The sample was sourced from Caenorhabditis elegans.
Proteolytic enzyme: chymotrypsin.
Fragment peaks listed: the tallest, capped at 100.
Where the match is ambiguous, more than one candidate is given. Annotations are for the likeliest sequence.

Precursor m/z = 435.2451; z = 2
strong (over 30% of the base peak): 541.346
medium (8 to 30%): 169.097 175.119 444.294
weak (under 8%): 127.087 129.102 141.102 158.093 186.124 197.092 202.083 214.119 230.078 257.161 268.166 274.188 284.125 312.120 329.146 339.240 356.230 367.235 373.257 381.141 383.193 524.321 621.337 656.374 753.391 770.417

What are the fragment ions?
m/z 141.102: internal PA-CO
m/z 158.093: y1-NH3
m/z 169.097: internal PA
m/z 175.119: y1
m/z 186.124: a2
m/z 197.092: b2-NH3
m/z 202.083: internal ND-CO
m/z 214.119: b2
m/z 230.078: internal ND
m/z 257.161: y2-NH3
m/z 268.166: internal PAV
m/z 274.188: y2
m/z 284.125: internal DPA
m/z 312.120: b3-NH3
m/z 329.146: b3
m/z 356.230: y3-NH3
m/z 367.235: internal PAVV
m/z 373.257: y3
m/z 383.193: internal DPAV
m/z 444.294: y4
m/z 524.321: y5-NH3
m/z 541.346: y5
m/z 656.374: y6
m/z 753.391: y7-NH3
m/z 770.417: y7

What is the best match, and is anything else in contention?
VNDPAVVR - 0.99